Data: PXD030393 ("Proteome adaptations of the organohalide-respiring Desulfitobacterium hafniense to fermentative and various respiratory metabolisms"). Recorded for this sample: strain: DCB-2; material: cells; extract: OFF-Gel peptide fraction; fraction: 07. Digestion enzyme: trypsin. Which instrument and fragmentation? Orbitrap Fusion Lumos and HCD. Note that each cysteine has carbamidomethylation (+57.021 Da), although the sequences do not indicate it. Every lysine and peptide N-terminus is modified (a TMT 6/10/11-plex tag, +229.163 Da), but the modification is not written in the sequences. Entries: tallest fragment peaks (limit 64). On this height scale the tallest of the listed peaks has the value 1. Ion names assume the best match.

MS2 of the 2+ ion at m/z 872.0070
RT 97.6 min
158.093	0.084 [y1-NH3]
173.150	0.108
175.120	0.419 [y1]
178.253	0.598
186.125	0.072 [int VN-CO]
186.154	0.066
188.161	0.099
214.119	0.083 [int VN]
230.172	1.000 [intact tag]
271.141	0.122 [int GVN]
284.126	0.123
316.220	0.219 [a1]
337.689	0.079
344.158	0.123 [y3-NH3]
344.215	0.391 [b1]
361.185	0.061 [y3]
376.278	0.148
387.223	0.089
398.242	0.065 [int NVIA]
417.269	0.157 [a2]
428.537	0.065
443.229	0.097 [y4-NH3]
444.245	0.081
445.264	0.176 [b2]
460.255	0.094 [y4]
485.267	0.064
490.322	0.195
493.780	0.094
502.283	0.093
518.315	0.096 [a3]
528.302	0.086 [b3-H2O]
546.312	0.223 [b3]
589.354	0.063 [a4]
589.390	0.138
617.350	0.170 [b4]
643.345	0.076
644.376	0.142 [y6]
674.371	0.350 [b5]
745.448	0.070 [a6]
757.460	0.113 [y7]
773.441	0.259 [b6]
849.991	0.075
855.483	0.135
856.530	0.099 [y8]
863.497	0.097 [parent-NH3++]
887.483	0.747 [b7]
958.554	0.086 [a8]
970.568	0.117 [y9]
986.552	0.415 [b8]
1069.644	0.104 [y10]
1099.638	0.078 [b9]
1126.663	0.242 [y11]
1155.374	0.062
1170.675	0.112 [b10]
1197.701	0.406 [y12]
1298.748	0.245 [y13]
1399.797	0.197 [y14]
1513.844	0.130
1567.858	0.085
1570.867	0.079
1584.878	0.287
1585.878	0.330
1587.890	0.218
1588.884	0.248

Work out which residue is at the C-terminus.
The residue is arginine (R).

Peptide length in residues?
The peptide has 15 residues.

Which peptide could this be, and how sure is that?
{"NTTAGVNVIALVGER": 0.99}

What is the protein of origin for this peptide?
Peptidase C14, ICE, catalytic subunit p20, active site (Dhaf_4147, B8FTR3), residues 179 to 193.

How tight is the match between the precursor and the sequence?
Theoretical m/z = 872.0017, thus error = +6.0 ppm.

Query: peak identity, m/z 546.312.
The peak at m/z 546.312 is the ion b3, which here means the first 3 residues (NTT), charge 1+.